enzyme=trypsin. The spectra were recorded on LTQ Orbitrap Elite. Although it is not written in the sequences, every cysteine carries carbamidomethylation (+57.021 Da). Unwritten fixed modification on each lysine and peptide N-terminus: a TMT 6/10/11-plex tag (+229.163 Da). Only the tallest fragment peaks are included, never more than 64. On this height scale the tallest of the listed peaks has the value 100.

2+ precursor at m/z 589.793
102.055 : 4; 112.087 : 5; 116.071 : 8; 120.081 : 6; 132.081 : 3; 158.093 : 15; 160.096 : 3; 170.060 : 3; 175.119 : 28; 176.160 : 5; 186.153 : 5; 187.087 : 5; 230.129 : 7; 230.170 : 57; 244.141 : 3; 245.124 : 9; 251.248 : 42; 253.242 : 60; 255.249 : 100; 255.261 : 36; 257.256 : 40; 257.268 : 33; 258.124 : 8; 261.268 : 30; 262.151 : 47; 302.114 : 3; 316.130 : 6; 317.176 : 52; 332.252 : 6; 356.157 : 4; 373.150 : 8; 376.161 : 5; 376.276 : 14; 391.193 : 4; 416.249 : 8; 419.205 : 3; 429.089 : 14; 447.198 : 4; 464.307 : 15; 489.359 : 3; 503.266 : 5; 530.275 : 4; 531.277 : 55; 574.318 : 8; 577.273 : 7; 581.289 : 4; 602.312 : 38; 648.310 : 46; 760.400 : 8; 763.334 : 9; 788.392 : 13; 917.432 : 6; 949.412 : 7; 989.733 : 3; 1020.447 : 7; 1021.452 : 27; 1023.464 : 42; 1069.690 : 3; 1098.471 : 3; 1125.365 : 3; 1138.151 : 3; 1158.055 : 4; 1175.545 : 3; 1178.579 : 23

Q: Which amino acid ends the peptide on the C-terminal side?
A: The residue is arginine (R).

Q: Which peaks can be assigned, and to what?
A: y1 175.119, y2 262.151, y3 391.193, y4 577.273, y5 648.310, y6 763.334, b1 416.249, b2 531.277, b3 602.312, b4 788.392, b5 917.432, y1-NH3 158.093, y2-H2O 244.141, y2-NH3 245.124, a3 574.318, a4 760.400, precursor 1178.579, internal DAW 373.150, E immonium 102.055, R-NH3 immonium 112.087, tag ion 230.170

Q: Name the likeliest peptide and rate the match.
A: WDAWESR - 99%